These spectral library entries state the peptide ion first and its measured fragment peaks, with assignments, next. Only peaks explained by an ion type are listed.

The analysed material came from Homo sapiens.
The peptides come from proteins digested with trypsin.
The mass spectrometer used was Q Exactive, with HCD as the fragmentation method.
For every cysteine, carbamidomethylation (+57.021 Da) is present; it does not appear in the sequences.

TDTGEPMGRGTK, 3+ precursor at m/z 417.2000
102.055=13 = immonium E
129.102=20 = y1-H2O+
130.086=6 = y1-NH3+
131.081=6 = internal TG-CO
141.066=6 = internal TG-H2O
147.112=10 = y1+
159.076=29 = internal TG
187.071=12 = internal GE
189.087=34 = a2+
199.071=6 = b2-H2O+
217.082=32 = b2+
288.119=9 = internal TGE
373.702=85 = y7++
429.218=17 = y8-H2O++
466.734=13 = y9++
517.257=15 = y10++
518.304=18 = y5+
565.764=7 = y11-H2O++
574.770=5 = y11++
649.344=23 = y6+
728.386=6 = y7-H2O+
746.396=100 = y7+
932.459=7 = y9+
Match confidence: very strong

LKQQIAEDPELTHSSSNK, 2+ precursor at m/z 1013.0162
129.102=15 = y1-H2O+
242.186=12 = b2+
257.124=9 = internal QQ
352.197=6 = internal LTH
370.208=5 = internal QQI
370.245=16 = b3+
435.220=8 = y4+
481.276=10 = b4-NH3+
498.303=10 = b4+
522.250=12 = y5+
583.390=8 = a5+
594.363=6 = b5-NH3+
611.386=12 = b5+
659.311=14 = y6+
682.424=5 = b6+
760.359=15 = y7+
811.464=3 = b7+
873.441=10 = y8+
883.417=12 = y16-H2O++
892.426=6 = y16++
926.493=38 = b8+
956.473=7 = y17++
1004.002=13 = parent-H2O++
1081.529=10 = y10-H2O+
1082.510=7 = y10-NH3+
1099.536=100 = y10+
1214.561=21 = y11+
1343.604=20 = y12+
1414.642=58 = y13+
1503.775=6 = b13+
1527.723=23 = y14+
1638.753=6 = y15-NH3+
1655.784=9 = y15+
Match confidence: very strong

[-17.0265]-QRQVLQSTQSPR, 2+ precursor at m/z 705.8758
101.071=54 = immonium Q
175.119=54 = y1+
255.145=100 = y2-NH3+
268.140=68 = b2+
342.176=20 = y3-NH3+
379.172=77 = b3-NH3+
478.240=55 = b4-NH3+
675.341=54 = y6+
696.869=46 = parent-H2O++
736.406=21 = b6+
803.402=83 = y7+
916.485=71 = y8+
1052.548=46 = b9+
1139.576=79 = b10+
1143.609=84 = y10+
Match confidence: very strong

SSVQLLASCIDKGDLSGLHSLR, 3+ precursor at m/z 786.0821
110.072=28 = immonium H
175.071=12 = b2+
175.119=22 = y1+
228.134=27 = internal VQ
242.149=10 = internal QL
256.129=38 = b3-H2O+
375.234=10 = y3+
402.199=17 = b4+
512.293=12 = y4+
515.282=12 = b5+
591.831=13 = y11++
682.398=15 = y6+
769.429=26 = y7+
829.421=55 = y15++
855.935=11 = y16-H2O++
864.937=89 = y16++
882.514=22 = y8+
912.474=10 = y17-H2O++
921.479=100 = y17++
978.021=70 = y18++
997.544=11 = y9+
1033.541=29 = y19-NH3++
1042.051=35 = y19++
1054.563=47 = y10+
1182.657=22 = y11+
1297.685=23 = y12+
Match confidence: very strong

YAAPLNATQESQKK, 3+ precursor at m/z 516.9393
129.102=24 = y1-H2O+
136.076=100 = immonium Y
141.102=6 = internal AP-CO
147.113=12 = y1+
169.097=7 = internal AP
183.149=17 = internal PL-CO
207.113=47 = a2+
211.144=9 = internal PL
235.108=40 = b2+
275.208=6 = y2+
325.187=11 = internal PLN
396.223=8 = internal APLN
490.298=7 = y4+
573.807=7 = y10++
619.342=9 = y5+
622.335=45 = y11++
657.854=13 = y12++
747.394=8 = y6+
848.445=20 = y7+
919.484=17 = y8+
1033.524=30 = y9+
1146.609=13 = y10+
Match confidence: very strong

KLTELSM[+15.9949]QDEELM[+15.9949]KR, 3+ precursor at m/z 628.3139
101.071=30 = immonium Q
102.055=26 = immonium E
175.119=56 = y1+
231.098=46 = internal TE
242.186=35 = b2+
303.214=26 = y2+
326.171=24 = internal LTE-H2O
344.181=35 = internal LTE
402.208=25 = y6-H2O++
450.249=36 = y3+
563.332=54 = y4+
585.360=38 = b5+
606.979=72 = parent-CH4SO+++
617.789=41 = y10-CH4SO++
622.640=27 = parent-NH3+++
649.787=37 = y10++
654.381=32 = b6-H2O+
672.393=33 = b6+
674.328=35 = y11-CH4SO++
692.375=60 = y5+
706.330=29 = y11++
789.376=100 = y13-CH4SO++
821.378=55 = y13++
821.420=47 = y6+
845.919=52 = y14-CH4SO++
872.447=41 = y7-CH4SO+
877.916=39 = y14++
936.444=74 = y7+
1000.504=25 = y8-CH4SO+
1064.504=39 = y8+
1234.573=28 = y10-CH4SO+
Match confidence: very strong